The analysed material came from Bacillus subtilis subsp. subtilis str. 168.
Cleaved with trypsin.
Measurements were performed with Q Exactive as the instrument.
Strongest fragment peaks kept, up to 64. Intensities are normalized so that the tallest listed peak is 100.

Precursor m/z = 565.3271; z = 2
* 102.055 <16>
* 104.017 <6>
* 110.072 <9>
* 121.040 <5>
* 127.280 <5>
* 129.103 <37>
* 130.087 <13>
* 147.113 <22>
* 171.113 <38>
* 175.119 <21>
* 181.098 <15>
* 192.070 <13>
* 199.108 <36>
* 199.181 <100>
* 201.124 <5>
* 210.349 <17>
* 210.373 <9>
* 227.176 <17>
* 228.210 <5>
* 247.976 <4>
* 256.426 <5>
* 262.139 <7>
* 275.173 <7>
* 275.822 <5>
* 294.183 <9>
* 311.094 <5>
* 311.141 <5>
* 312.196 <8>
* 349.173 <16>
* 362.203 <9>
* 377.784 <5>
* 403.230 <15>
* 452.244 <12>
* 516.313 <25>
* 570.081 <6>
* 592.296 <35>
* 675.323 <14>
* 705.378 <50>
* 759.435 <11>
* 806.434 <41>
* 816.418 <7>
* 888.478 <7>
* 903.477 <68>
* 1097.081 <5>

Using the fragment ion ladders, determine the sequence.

Precursor m/z 565.3271, charge 2+, neutral mass 1128.640 Da.

We read the y series from the C-terminus, starting from water plus a proton (19.018):
y1 147.113: +128.095 = K
y2 275.173: +128.060 = Q
y3 362.203: +87.030 = S
y5 592.296: +230.093 = tentatively E + T, or M + V, order unknown
y6 705.378: +113.082 = L/I
y7 806.434: +101.056 = T
y8 903.477: +97.043 = P
Intact peptide (MH+) less the final y ion: 226.17 = possibly L/I + L/I

So far the sequence reads (226.17 Da)PTL(230.093 Da)SQK, with masses in place of the unread parts. Each L may be isoleucine.

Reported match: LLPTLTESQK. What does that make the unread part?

Gap 226.17 -> LL (226.168)
Gap 230.093 -> TE (230.090)
Total: 1128.639 Da calculated, 1128.640 Da from the precursor.

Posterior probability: 99%
Ion assignments: imm E 102.055 | y1-H2O 129.103 | y1-NH3 130.087 | y1 147.113 | int. PT-CO 171.113 | int. PT-H2O 181.098 | int. PT 199.108 | a2 199.181 | b2 227.176 | y2 275.173 | y3 362.203 | y8²⁺ 452.244 | y5 592.296 | y6 705.378 | y7 806.434 | y8 903.477